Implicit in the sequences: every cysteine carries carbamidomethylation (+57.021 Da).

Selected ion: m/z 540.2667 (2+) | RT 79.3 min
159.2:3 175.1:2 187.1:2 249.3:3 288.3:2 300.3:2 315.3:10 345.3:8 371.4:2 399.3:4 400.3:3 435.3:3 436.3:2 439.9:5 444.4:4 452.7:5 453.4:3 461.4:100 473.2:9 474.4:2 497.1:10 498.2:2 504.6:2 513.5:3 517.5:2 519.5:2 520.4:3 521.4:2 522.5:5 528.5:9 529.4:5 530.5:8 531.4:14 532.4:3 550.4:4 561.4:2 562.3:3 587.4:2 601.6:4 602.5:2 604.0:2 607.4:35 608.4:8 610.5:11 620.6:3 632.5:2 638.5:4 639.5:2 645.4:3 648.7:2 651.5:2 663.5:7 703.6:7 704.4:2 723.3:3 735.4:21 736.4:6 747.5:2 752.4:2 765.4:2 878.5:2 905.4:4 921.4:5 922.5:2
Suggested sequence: SAWQGDFIR
Posterior probability: 99%
PTMs: none
Error: -0.7 ppm
Explained intensity: 59%
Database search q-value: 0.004
Specificity: one end was not made by the enzyme
Order taken from the database: none
Peak labels:
159.2 3 ?
175.1 2 y1
187.1 2 ?
249.3 3 ?
288.3 2 y2
300.3 2 ?
315.3 10 ?
345.3 8 b3
371.4 2 ?
399.3 4 ?
400.3 3 ?
435.3 3 y3
436.3 2 ?
439.9 5 ?
444.4 4 ?
452.7 5 ?
453.4 3 ?
461.4 100 y7 2+
473.2 9 b4
474.4 2 b4 isotope
497.1 10 y8 2+
498.2 2 ?
504.6 2 ?
513.5 3 ?
517.5 2 ?
519.5 2 ?
520.4 3 ?
521.4 2 ?
522.5 5 ?
528.5 9 ?
529.4 5 ?
530.5 8 ?
531.4 14 precursor-H2O 2+
532.4 3 ?
550.4 4 y4
561.4 2 ?
562.3 3 ?
587.4 2 ?
601.6 4 ?
602.5 2 ?
604.0 2 ?
607.4 35 y5
608.4 8 y5 isotope
610.5 11 ?
620.6 3 ?
632.5 2 ?
638.5 4 ?
639.5 2 ?
645.4 3 b6
648.7 2 ?
651.5 2 ?
663.5 7 ?
703.6 7 ?
704.4 2 ?
723.3 3 ?
735.4 21 y6
736.4 6 y6 isotope
747.5 2 ?
752.4 2 ?
765.4 2 ?
878.5 2 ?
905.4 4 b8
921.4 5 y7
922.5 2 y7 isotope

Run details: The sample was sourced from Magallana gigas. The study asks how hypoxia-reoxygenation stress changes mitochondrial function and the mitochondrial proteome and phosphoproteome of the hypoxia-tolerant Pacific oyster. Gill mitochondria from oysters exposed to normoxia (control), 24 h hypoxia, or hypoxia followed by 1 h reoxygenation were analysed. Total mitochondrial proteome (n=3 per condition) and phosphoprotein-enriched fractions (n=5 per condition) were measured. Sample conditions: material: gill mitochondria; extract: phosphoprotein-enriched mitochondrial proteins. Proteolytic enzyme: trypsin. Precursors were fragmented using CID. Low-resolution MS/MS; allow 0.5 m/z on fragment masses.